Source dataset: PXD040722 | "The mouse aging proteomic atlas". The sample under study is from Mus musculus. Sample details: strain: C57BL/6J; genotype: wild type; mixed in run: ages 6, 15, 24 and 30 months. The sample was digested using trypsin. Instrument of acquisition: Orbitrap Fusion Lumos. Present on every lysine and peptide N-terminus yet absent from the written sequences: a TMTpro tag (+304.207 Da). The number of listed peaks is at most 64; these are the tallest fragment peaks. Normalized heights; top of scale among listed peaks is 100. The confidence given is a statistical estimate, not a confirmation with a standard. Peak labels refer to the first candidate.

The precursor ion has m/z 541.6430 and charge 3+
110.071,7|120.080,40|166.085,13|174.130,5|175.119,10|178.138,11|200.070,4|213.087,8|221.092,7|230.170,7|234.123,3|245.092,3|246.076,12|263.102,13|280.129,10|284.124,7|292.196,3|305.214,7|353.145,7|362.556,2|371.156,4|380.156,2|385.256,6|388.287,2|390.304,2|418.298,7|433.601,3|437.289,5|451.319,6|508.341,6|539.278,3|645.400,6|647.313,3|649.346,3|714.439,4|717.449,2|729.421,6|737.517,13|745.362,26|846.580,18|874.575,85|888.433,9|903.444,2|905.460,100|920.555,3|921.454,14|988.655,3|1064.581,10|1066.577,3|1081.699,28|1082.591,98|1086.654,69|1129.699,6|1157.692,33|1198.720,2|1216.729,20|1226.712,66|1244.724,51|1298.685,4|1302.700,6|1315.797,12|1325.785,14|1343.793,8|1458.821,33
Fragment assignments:
166.085: y1 +F
280.129: y2 +N
737.517: b1 +K
874.575: b2 +H
1086.654: b4 +PD
1157.692: b5 +A
1244.724: b6 +S
1343.793: b7 +V
729.421: b8²⁺ +N
263.102: y2-NH3
1226.712: b6-H2O
1325.785: b7-H2O
846.580: a2
1129.699: a5
1216.729: a6
1315.797: a7
213.087: internal-PD
284.124: internal-PDA
371.156: internal-PDAS
110.071: immonium H
120.080: immonium F
305.214: intact tag
What it could be: {"KHPDASVNF": 0.99}
Mods: only the fixed ones
Elemental formula: C61[13C]14H117N15[15N]4O20
Explained intensity: 52%
Cleavages seen: 7 of 8
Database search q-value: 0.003
Measured neutral mass: 1621.907 Da
Residues whose order the peaks leave open: P3-D4